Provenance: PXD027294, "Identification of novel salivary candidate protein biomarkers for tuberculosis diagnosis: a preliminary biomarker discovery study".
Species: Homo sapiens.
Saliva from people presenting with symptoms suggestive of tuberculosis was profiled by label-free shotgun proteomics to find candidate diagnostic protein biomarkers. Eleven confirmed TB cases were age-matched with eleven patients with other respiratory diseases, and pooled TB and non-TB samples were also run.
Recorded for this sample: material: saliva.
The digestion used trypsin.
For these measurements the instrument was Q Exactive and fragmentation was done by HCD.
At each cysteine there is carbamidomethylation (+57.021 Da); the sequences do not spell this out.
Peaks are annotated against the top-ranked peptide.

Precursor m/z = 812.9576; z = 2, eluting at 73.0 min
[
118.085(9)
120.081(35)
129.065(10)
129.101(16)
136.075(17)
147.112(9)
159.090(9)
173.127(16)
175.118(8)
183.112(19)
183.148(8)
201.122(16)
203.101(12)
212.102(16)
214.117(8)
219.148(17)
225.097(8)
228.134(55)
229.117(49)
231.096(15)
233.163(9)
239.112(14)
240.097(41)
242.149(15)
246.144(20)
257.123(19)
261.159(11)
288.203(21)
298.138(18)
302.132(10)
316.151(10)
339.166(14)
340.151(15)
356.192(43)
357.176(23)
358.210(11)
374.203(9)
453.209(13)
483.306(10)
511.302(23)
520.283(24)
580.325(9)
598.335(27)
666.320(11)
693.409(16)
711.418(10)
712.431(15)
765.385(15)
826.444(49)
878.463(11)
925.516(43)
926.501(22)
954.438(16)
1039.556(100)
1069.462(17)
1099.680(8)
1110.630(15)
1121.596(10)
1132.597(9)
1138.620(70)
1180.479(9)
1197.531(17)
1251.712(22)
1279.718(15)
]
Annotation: 118.085 y1+ +V | 246.144 y2+ +Q | 374.203 y3+ +Q | 261.159 b2+ +IF | 511.302 b4+ +IH | 598.335 b5+ +S | 711.418 b6+ +L | 826.444 b7+ +D | 925.516 b8+ +V | 1039.556 b9+ +N | 520.283 b9++ | 1138.620 b10+ +V | 1251.712 b11+ +I | 228.134 y2-H2O+ | 229.117 y2-NH3+ | 356.192 y3-H2O+ | 357.176 y3-NH3+ | 580.325 b5-H2O+ | 693.409 b6-H2O+ | 1121.596 b10-NH3+ | 233.163 a2+ | 483.306 a4+ | 1110.630 a10+ | 173.127 internal-SL-CO | 183.112 internal-SL-H2O | 201.122 internal-SL | 214.117 internal-VN | 225.097 internal-HS | 242.149 internal-IQ | 257.123 internal-QQ | 298.138 internal-SLD-H2O | 316.151 internal-SLD | 453.209 internal-HSLD | 120.081 immonium F
Top hit: IFIHSLDVNVIQQV (99%)
Mods: none
Elemental formula: C75H121N19O21
Calculated monoisotopic mass: 1623.8984 Da
Precursor mass error: +1.4 ppm
Matched intensity: 66%
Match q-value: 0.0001
Protein match: BPI fold-containing family A member 2 (BPIFA2, Q96DR5)
Protein positions: 222-235
Neutral mass: 1623.901 Da
Order not shown by the fragments: I1-F2, I3-H4